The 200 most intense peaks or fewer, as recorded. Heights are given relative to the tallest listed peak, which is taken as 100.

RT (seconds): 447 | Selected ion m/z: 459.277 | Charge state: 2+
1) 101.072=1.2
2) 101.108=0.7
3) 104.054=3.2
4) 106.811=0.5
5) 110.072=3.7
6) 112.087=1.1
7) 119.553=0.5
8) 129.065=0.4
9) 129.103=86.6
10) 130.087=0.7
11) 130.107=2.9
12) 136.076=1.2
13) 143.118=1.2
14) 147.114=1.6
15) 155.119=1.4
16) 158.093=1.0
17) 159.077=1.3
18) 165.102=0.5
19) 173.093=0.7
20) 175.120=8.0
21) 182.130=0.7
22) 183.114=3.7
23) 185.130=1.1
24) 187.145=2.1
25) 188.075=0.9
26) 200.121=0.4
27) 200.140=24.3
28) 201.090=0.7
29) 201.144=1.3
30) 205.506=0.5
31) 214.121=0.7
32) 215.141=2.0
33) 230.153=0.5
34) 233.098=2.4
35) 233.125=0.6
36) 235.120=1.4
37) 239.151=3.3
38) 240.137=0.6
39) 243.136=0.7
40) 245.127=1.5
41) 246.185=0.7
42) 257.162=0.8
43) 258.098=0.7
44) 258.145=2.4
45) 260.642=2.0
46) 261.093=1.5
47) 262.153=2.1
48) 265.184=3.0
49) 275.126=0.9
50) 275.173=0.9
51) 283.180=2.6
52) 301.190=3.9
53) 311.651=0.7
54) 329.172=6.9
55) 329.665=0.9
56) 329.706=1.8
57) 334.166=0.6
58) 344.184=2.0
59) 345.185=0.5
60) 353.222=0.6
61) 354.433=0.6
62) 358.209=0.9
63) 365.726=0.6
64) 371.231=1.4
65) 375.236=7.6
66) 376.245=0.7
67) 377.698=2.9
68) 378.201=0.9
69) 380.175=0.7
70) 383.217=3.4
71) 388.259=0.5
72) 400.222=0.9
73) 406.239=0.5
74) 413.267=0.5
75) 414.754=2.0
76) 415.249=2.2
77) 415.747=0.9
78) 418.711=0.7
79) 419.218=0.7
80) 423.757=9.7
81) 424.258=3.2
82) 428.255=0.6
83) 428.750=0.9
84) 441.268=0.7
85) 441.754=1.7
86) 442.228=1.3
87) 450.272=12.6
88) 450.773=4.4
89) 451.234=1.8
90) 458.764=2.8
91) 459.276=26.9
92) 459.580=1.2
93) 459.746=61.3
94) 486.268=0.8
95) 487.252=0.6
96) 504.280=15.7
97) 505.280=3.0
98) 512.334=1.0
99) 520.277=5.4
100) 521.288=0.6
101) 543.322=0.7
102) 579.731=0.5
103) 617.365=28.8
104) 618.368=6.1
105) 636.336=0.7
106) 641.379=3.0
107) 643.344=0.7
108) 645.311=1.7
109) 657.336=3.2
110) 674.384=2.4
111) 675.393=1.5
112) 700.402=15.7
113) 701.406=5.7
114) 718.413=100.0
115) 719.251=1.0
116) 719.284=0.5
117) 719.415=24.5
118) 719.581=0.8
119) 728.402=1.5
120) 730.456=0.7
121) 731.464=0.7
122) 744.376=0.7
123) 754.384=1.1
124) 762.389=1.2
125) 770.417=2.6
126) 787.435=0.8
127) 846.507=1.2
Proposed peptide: AKTLEISR
Est. probability: 0.99
PTMs: none | Formula: C39H72N12O13 | Calculated mass: 916.5342 Da | Cleavages seen: 7 of 7 | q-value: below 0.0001 | Species: Acididesulfobacillus acetoxydans | Order not fixed by the main ion series: none
Assignments:
| m/z | ion |
|---|---|
| 175.120 | y1 +R |
| 262.153 | y2 +S |
| 375.236 | y3 +I |
| 504.280 | y4 +E |
| 617.365 | y5 +L |
| 718.413 | y6 +T |
| 846.507 | y7 +K |
| 423.757 | y7 2+ |
| 200.140 | b2 +AK |
| 301.190 | b3 +T |
| 543.322 | b5 +LE |
| 158.093 | y1-NH3 |
| 245.127 | y2-NH3 |
| 358.209 | y3-NH3 |
| 486.268 | y4-H2O |
| 487.252 | y4-NH3 |
| 700.402 | y6-H2O |
| 414.754 | y7-H2O 2+ |
| 415.249 | y7-NH3 2+ |
| 182.130 | b2-H2O |
| 183.114 | b2-NH3 |
| 283.180 | b3-H2O |
| 450.272 | precursor-H2O 2+ |
| 459.276 | precursor 2+ |
| 187.145 | int. TL-CO |
| 215.141 | int. TL |
| 230.153 | int. KT |
| 243.136 | int. LE |
| 344.184 | int. TLE |
| 101.108 | immonium K |
| 112.087 | immonium R-NH3 |
| 201.144 | b2 isotope |
| 345.185 | int. TLE isotope |
| 415.747 | y7-NH3 2+ isotope |
| 424.258 | y7 2+ isotope |
| 450.773 | precursor-H2O 2+ isotope |
| 505.280 | y4 isotope |
| 618.368 | y5 isotope |
| 701.406 | y6-H2O isotope |
| 719.415 | y6 isotope |

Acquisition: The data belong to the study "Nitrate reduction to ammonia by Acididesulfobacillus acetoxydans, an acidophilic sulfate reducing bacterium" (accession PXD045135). Source organism: Acididesulfobacillus acetoxydans. Recorded for this sample: strain: DSM 29876; material: cells; medium: anoxic basal medium with glycerol and yeast extract; time: mid-exponential phase; treatment: sulfate as electron acceptor (20 mM sulfate). Digestion protease: trypsin. Spectra were acquired by HCD fragmentation; the instrument was Orbitrap Exploris 480.